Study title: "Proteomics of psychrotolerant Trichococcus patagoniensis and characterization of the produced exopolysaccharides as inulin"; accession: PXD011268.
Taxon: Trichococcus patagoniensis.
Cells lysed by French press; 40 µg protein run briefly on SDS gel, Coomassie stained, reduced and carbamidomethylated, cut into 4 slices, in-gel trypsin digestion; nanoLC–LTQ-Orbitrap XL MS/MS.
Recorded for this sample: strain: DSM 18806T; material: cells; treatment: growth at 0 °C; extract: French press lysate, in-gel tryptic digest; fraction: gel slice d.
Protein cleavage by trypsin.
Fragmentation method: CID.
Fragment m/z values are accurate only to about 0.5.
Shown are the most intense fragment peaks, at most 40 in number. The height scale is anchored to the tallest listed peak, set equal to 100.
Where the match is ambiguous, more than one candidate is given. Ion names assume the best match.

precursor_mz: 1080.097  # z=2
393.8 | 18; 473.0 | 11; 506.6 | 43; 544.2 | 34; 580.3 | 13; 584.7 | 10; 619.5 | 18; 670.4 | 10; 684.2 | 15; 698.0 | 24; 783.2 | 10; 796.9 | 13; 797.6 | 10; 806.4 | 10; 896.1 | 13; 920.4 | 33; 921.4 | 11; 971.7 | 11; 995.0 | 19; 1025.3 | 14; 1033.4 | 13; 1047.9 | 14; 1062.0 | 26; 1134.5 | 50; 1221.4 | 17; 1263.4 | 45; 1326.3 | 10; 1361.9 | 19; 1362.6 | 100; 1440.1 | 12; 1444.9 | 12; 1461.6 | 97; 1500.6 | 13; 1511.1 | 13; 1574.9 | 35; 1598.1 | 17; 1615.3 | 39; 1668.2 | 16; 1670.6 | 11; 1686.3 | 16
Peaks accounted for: y4 = 473.0, y5 = 544.2, y7 = 806.4, y8 = 920.4, y9 = 1033.4, y10 = 1134.5, y11 = 1263.4, y12 = 1362.6, y13 = 1461.6, y14 = 1574.9, y18++ = 995.0, b7 = 698.0, b9 = 896.1, b10 = 1025.3, b14 = 1500.6, a7 = 670.4, y8 M+1 = 921.4
Top candidate: VAEGDLIVVETLNFDAPKTK
Confidence: 99%
PTMs: none; Elemental formula: C97H159N23O32; Intensity explained: 58%; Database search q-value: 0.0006; Order not fixed by the main ion series: V1-A2, E3-L6, P17-K20